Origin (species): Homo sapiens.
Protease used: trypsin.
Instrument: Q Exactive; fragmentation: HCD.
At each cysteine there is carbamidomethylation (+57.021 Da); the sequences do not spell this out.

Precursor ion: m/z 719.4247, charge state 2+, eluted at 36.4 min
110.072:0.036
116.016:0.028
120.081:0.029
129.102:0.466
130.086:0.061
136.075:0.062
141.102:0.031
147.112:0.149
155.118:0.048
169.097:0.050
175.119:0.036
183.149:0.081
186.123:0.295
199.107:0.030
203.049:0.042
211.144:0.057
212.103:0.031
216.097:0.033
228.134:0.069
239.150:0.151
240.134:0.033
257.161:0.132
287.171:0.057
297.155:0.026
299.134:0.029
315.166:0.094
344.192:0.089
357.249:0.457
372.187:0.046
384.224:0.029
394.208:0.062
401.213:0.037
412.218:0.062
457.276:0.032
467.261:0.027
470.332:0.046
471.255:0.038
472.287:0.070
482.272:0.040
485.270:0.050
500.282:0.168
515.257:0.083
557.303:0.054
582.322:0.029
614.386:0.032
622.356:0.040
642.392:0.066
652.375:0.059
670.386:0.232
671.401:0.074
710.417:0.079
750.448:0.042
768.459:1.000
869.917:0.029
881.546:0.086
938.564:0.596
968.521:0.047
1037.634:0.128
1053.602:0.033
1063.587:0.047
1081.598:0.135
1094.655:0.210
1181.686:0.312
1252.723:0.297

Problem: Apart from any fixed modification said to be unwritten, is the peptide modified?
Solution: No, none to report.

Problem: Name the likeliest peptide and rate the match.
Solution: GKASGVGLPGGSLPIK (confidence 0.99)

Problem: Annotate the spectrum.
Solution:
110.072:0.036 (unknown)
116.016:0.028 (unknown)
120.081:0.029 (unknown)
129.102:0.466 (y1-H2O)
130.086:0.061 (y1-NH3)
136.075:0.062 (unknown)
141.102:0.031 (unknown)
147.112:0.149 (y1)
155.118:0.048 (unknown)
169.097:0.050 (b2-NH3)
175.119:0.036 (unknown)
183.149:0.081 (internal LP-CO)
186.123:0.295 (b2)
199.107:0.030 (unknown)
203.049:0.042 (unknown)
211.144:0.057 (internal LP)
212.103:0.031 (internal PGG)
216.097:0.033 (internal ASG)
228.134:0.069 (unknown)
239.150:0.151 (b3-H2O)
240.134:0.033 (b3-NH3)
257.161:0.132 (b3)
287.171:0.057 (internal KAS)
297.155:0.026 (unknown)
299.134:0.029 (internal PGGS)
315.166:0.094 (internal ASGV)
344.192:0.089 (b4)
357.249:0.457 (y3)
372.187:0.046 (unknown)
384.224:0.029 (b9(2+))
394.208:0.062 (unknown)
401.213:0.037 (b5)
412.218:0.062 (internal PGGSL)
457.276:0.032 (unknown)
467.261:0.027 (unknown)
470.332:0.046 (y4)
471.255:0.038 (unknown)
472.287:0.070 (a6)
482.272:0.040 (b6-H2O)
485.270:0.050 (unknown)
500.282:0.168 (b6)
515.257:0.083 (unknown)
557.303:0.054 (b7)
582.322:0.029 (unknown)
614.386:0.032 (y6)
622.356:0.040 (unknown)
642.392:0.066 (a8)
652.375:0.059 (b8-H2O)
670.386:0.232 (b8)
671.401:0.074 (y7)
710.417:0.079 (parent-H2O(2+))
750.448:0.042 (y8-H2O)
768.459:1.000 (y8)
869.917:0.029 (unknown)
881.546:0.086 (y9)
938.564:0.596 (y10)
968.521:0.047 (b12)
1037.634:0.128 (y11)
1053.602:0.033 (a13)
1063.587:0.047 (b13-H2O)
1081.598:0.135 (b13)
1094.655:0.210 (y12)
1181.686:0.312 (y13)
1252.723:0.297 (y14)

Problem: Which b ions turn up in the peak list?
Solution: b2, b3, b4, b5, b6, b7, b8, b9, b12 and b13.

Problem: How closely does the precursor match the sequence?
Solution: We calculate m/z 719.4248, so the error is -0.2 ppm.

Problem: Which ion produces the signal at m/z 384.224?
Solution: At m/z 384.224: b9(2+), corresponding to the first 9 residues (GKASGVGLP), charge 2+.

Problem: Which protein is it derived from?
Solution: LIM domain-binding protein 3 (LDB3, O75112), residues 220 to 235.